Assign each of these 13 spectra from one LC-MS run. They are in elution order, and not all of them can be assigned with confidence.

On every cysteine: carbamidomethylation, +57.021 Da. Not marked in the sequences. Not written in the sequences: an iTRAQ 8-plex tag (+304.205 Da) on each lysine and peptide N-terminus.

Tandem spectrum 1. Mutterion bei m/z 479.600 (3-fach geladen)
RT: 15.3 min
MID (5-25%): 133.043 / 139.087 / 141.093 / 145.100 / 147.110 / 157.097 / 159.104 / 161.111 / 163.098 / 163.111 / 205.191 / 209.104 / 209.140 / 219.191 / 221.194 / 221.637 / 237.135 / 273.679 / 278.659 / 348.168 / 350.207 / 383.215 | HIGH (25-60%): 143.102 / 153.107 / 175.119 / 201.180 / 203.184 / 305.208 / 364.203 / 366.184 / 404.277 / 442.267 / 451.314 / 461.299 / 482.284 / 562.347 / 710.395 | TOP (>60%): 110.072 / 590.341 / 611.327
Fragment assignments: 590.341 b3, 110.072 imm. H, 611.327 y5, 710.395 y6, 404.277 b1, 175.119 y1, 461.299 b2, 364.203 b4++, 482.284 y4, 562.347 a3, 383.215 y3, 237.135 int(HV), 209.140 int(HV-CO), 209.104 int(HA)
Candidate sequences:
- VGEHVEVHAR (confidence 99%)
Chemical formula: C55[13C]7H101N20[15N]O18; Calculated monoisotopic mass: 1435.7839 Da; Share of listed intensity explained: 53%; Cleavages seen: 8 of 9; Order taken from the database: H8-A9

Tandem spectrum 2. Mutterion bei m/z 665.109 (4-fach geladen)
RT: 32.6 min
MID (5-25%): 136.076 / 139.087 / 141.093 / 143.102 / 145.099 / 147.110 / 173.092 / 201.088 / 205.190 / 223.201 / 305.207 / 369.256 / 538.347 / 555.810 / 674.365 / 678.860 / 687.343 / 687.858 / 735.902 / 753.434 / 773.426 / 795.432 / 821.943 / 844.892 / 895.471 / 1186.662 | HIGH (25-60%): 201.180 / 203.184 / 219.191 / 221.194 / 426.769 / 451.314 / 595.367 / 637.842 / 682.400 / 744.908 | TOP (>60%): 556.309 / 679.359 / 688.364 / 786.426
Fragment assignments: 688.364 b7++, 556.309 b5++, 679.359 b7-H2O++, 786.426 b9-H2O++, 682.400 y4, 637.842 b6++, 595.367 y3, 451.314 y1, 426.769 b2++, 744.908 b8++, 538.347 y2, 735.902 b8-H2O++, 795.432 b9++, 173.092 int(TA), 895.471 b11++, 136.076 imm. Y, 821.943 b10-H2O++, 753.434 y5, 369.256 b1++, 201.088 int(AE)
Candidate sequences:
- KDSGDYTITAENASGSK picked at isotope +1 (confidence 95%)
Chemical formula: C92[13C]21H186N29[15N]3O40; Calculated monoisotopic mass: 2655.4120 Da; Share of listed intensity explained: 69%; Cleavages seen: 13 of 16; Order taken from the database: S3-D5, A10-E11

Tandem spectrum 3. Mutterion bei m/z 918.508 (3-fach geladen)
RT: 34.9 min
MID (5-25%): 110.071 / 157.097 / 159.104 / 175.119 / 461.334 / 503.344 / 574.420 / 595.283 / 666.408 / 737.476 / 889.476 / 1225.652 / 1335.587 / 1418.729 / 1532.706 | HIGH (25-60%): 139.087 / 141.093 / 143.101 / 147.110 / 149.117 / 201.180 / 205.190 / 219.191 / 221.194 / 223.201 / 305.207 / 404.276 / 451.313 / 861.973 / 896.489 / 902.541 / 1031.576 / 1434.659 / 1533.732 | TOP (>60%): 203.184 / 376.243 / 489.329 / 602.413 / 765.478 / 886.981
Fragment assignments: 376.243 b1, 489.329 b2, 602.413 b3, 765.478 b4, 861.973 y10++, 1031.576 b6, 451.313 y1, 902.541 b5, 666.408 y3, 110.071 imm. H, 574.420 a3, 461.334 a2
Candidate sequences:
- ALLYHEPPEDDKASQK (confidence 99%)
Chemical formula: C102[13C]21H197N30[15N]3O37; Calculated monoisotopic mass: 2752.5164 Da; Share of listed intensity explained: 37%; Cleavages seen: 8 of 15; Order taken from the database: P7-A13, S14-Q15

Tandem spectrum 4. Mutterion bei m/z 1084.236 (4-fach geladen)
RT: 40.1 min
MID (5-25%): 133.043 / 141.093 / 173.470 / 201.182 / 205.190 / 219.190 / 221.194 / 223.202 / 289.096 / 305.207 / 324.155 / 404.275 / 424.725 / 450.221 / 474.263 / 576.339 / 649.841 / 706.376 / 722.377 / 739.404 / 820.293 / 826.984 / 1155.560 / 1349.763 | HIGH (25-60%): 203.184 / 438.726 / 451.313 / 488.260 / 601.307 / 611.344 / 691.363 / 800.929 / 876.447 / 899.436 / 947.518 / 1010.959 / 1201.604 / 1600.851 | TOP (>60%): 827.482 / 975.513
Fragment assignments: 975.513 b6, 438.726 b5++, 601.307 b8++, 451.313 y1, 488.260 b6++, 611.344 y2, 947.518 a6, 899.436 y4, 876.447 b5, 691.363 b3, 1010.959 b15++, 1201.604 b8, 739.404 y3, 722.377 y3-NH3, 1155.560 y7, 576.339 b2, 324.155 int(PEP), 133.043 imm. C(cam), 706.376 b10++, 289.096 int(QC), 450.221 y4++
Candidate sequences:
- RDDGQVPEPISCSCDPQGSISNQCDAAGQCQCK picked at isotope +1 (confidence 80%)
- RDDGQVPEPISCSCDPQGSISN[Deamidated]QCDAAGQCQCK (confidence 5%)
- something else (confidence 15%)
A deamidated peptide is hard to tell from a heavier isotope of the unmodified one.

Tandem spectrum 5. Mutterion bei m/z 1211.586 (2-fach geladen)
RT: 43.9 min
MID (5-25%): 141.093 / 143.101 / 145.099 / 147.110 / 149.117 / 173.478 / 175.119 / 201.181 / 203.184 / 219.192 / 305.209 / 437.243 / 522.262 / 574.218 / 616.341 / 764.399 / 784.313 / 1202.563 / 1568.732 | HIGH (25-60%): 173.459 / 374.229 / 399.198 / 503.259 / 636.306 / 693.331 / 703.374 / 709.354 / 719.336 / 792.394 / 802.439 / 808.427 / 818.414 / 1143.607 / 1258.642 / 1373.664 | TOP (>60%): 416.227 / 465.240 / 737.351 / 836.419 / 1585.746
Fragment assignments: 836.419 b5, 737.351 b4, 1585.746 y15, 416.227 y4, 465.240 b1, 636.306 b3, 1143.607 y11, 503.259 y5, 719.336 b4-H2O, 703.374 y7, 808.427 a5, 802.439 y8, 399.198 y4-NH3, 1258.642 y12, 1373.664 y13, 818.414 b5-H2O, 175.119 y1, 522.262 b2, 1568.732 y15-NH3, 1202.563 parent-NH3++, 437.243 a1, 616.341 y6
Candidate sequences:
- CGNTVPDDDNQVVSLSPGSR picked at isotope +1 (confidence 99%)
Chemical formula: C91[13C]7H161N30[15N]O38S; Calculated monoisotopic mass: 2420.1545 Da; Share of listed intensity explained: 71%; Cleavages seen: 14 of 19; Order taken from the database: P6-D7, N10-V12, P17-S19

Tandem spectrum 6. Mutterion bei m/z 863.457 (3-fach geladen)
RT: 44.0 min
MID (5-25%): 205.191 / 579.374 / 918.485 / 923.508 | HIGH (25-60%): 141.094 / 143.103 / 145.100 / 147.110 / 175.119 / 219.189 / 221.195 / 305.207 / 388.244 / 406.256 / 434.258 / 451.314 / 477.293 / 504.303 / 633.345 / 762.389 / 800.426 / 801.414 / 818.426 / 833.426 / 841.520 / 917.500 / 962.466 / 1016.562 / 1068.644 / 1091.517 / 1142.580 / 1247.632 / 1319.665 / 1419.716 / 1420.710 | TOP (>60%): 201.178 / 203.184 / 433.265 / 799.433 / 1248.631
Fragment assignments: 433.265 b1, 1068.644 y6, 175.119 y1, 762.389 b4, 962.466 b6, 833.426 b5, 633.345 b3, 504.303 b2, 841.520 y4, 1091.517 b7
Candidate sequences:
- QAEEAEEQSNVNLSKFR picked at isotope +1 (confidence 98%)
Chemical formula: C96[13C]14H179N31[15N]2O38; Calculated monoisotopic mass: 2586.3499 Da; Share of listed intensity explained: 26%; Cleavages seen: 10 of 16; Order taken from the database: Q8-V11, N12-L13, S14-F16

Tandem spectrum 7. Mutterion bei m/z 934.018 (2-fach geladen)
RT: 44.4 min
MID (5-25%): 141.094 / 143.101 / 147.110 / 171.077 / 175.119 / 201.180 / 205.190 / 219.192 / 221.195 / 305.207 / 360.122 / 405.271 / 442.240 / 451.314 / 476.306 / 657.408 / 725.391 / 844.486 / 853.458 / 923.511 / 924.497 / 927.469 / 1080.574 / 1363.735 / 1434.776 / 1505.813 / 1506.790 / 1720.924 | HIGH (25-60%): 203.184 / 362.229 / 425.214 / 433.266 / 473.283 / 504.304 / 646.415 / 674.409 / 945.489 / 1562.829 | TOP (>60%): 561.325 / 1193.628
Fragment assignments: 1193.628 y13, 561.325 b4, 674.409 b5, 433.266 b2, 362.229 b1, 646.415 a5, 425.214 y4-NH3, 504.304 b3, 924.497 y10, 405.271 a2, 442.240 y4, 1363.735 y15, 1434.776 y16, 725.391 y7, 853.458 y9, 1505.813 y17, 1080.574 y12, 175.119 y1, 171.077 int(P[Oxidation]G), 476.306 a3, 844.486 b7
Candidate sequences:
- GAAGLP[Oxidation]GVAGAP[Oxidation]GLP[Oxidation]GPR (confidence 70%)
- something else (confidence 30%)

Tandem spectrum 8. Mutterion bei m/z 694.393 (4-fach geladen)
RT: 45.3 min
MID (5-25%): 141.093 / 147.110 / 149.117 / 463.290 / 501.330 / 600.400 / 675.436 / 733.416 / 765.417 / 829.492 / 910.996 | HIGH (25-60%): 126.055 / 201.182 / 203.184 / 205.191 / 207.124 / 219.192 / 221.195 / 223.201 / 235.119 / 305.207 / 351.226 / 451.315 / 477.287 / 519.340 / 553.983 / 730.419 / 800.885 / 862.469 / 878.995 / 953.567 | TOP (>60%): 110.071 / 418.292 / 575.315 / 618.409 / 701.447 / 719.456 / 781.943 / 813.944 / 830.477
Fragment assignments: 719.456 b4, 110.071 imm. H, 418.292 b1, 781.943 y11-CH4SO++, 575.315 y12+++, 813.944 y11++, 701.447 b4-H2O, 618.409 b3, 207.124 int(PH-CO), 519.340 b2, 862.469 y12++, 451.315 y1, 953.567 b6, 878.995 y13-CH4SO++, 235.119 int(PH), 477.287 b6++, 765.417 y10++, 501.330 b2-H2O, 733.416 y10-CH4SO++, 600.400 b3-H2O, 910.996 y13++
Candidate sequences:
- LTVTPHPPPTDTTLRPM[Oxidation]FK picked at isotope +1 (confidence 75%)
- LTVTPHPPPTDTTLRP[Oxidation]MFK picked at isotope +1 (confidence 20%)
These differ only in where the modification sits.

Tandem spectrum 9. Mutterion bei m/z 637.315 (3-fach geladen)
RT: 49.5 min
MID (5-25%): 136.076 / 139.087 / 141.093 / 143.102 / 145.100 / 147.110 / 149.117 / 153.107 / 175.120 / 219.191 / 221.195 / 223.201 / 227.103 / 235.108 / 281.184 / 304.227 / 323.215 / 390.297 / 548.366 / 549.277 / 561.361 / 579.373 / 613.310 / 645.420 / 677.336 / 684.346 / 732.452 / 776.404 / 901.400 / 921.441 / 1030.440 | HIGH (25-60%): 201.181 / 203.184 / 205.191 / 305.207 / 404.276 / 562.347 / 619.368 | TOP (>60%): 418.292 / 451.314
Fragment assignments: 619.368 b3, 404.276 b1, 901.400 y7, 732.452 b4, 1030.440 y8, 175.120 y1, 684.346 y5, 136.076 imm. Y, 613.310 y4
Candidate sequences:
- VTNLM[Oxidation]EGCAYQFR picked at isotope +1 (confidence 99%)
Chemical formula: C75[13C]7H129N22[15N]O25S2; Calculated monoisotopic mass: 1907.9177 Da; Share of listed intensity explained: 20%; Cleavages seen: 8 of 12; Order taken from the database: T2-N3, G7-C8, Y10-F12

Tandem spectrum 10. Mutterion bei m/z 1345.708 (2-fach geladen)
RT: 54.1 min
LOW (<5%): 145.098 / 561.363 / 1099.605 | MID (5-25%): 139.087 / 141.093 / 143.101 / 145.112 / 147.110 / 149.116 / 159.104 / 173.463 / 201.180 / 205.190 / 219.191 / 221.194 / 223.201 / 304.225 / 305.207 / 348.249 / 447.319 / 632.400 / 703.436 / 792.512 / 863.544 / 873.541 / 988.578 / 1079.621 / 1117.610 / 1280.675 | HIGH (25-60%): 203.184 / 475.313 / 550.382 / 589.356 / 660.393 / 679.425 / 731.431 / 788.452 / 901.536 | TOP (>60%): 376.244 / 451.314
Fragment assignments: 376.244 b1, 451.314 y1, 589.356 b3, 475.313 b2, 660.393 b4, 731.431 b5, 788.452 b6, 550.382 y2, 679.425 y3, 901.536 b7, 1117.610 b9, 632.400 a4, 447.319 a2, 863.544 y5, 1079.621 y7, 348.249 a1, 873.541 a7, 1280.675 b10, 792.512 y4, 703.436 a5, 561.363 a3, 1099.605 b9-H2O
Candidate sequences:
- AVNAAGLSEYSQDSEAIEVK picked at isotope +1 (confidence 98%)
Chemical formula: C102[13C]14H189N29[15N]2O41; Calculated monoisotopic mass: 2688.4068 Da; Share of listed intensity explained: 73%; Cleavages seen: 15 of 19; Order taken from the database: S8-E9, S11-D13, S14-E15

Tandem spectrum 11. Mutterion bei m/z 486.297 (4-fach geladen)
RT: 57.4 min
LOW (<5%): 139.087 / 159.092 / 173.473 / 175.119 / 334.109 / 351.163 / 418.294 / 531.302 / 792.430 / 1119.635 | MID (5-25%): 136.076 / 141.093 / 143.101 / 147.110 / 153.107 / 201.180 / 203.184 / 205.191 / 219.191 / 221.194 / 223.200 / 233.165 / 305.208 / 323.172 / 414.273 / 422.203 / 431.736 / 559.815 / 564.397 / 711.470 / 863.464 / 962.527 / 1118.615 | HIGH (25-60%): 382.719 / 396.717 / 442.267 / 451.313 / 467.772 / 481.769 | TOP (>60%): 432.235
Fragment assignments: 432.235 b6++, 451.313 y1, 481.769 b7++, 442.267 b1, 396.717 b5++, 564.397 y2, 863.464 b6, 305.208 cleaved tag, 962.527 b7, 1118.615 b9, 559.815 b9++, 414.273 a1, 422.203 int(PD[Dehydrated]GVA), 711.470 y3, 792.430 b5, 531.302 b8++, 351.163 int(PD[Dehydrated]GV)
Candidate sequences:
- HPD[Dehydrated]GVAVVGIFLK (confidence 85%)
- something else (confidence 15%)
Chemical formula: C78[13C]14H148N22[15N]2O21; Calculated monoisotopic mass: 1941.1661 Da; Share of listed intensity explained: 62%; Cleavages seen: 9 of 12; Order taken from the database: P2-V5

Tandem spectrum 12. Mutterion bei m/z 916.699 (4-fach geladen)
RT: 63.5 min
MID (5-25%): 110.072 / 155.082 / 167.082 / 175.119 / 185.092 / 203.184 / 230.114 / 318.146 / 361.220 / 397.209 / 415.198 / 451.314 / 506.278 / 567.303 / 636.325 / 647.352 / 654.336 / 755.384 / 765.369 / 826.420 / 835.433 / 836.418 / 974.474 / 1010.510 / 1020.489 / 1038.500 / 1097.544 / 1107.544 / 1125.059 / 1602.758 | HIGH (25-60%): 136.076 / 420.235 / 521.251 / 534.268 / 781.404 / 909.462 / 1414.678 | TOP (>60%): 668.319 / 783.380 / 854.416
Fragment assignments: 854.416 b5, 783.380 b4, 668.319 y5, 781.404 y6, 420.235 b1, 1414.678 b10, 521.251 y4, 136.076 imm. Y, 909.462 y7, 534.268 int(PLADH), 567.303 b2, 175.119 y1, 1097.544 y9, 1020.489 b7-H2O, 654.336 b3, 1010.510 y8, 647.352 int(PLADHI), 1038.500 b7, 361.220 y3, 230.114 int(TQ), 636.325 b3-H2O, 1602.758 y14, 397.209 int(PLAD), 826.420 a5, 755.384 a4, 765.369 b4-H2O, 110.072 imm. H, 185.092 int(PS), 155.082 int(PG), 167.082 int(PS-H2O), 318.146 int(PGY), 1125.059 b18++, 974.474 b15++, 836.418 b5-H2O
Candidate sequences:
- DFSEAPSFTQPLADHISTPGYSTQLFCSVR picked at isotope +1 (confidence 99%)
Chemical formula: C156[13C]7H244N41[15N]O52S; Calculated monoisotopic mass: 3661.7666 Da; Share of listed intensity explained: 93%; Cleavages seen: 18 of 29; Order taken from the database: P6-S7, F8-Q10, P11-H15, S17-T18, P19-Y21, S28-V29

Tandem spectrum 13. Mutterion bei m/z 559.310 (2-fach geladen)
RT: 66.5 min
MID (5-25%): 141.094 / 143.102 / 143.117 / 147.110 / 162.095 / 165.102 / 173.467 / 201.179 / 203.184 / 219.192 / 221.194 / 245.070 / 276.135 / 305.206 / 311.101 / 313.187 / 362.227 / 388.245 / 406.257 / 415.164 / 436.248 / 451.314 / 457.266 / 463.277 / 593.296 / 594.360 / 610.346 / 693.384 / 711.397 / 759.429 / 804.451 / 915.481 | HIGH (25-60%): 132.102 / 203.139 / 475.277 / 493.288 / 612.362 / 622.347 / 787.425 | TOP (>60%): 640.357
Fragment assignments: 640.357 b3, 493.288 b2, 132.102 y1, 622.347 b3-H2O, 475.277 b2-H2O, 612.362 a3, 787.425 b4, 203.139 y2, 406.257 b1, 759.429 a4, 276.135 int(FQ), 915.481 b5, 313.187 y3-H2O
Candidate sequences:
- TSFFQAL (confidence 99%)
Chemical formula: C46[13C]7H80N11[15N]O14; Calculated monoisotopic mass: 1116.6122 Da; Share of listed intensity explained: 62%; Cleavages seen: 6 of 6; Order taken from the database: none

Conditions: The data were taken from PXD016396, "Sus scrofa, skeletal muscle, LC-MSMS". Sample from Sus scrofa domesticus. Enzymatic digestion was performed using trypsin. Spectra from Orbitrap Fusion, fragmentation method HCD.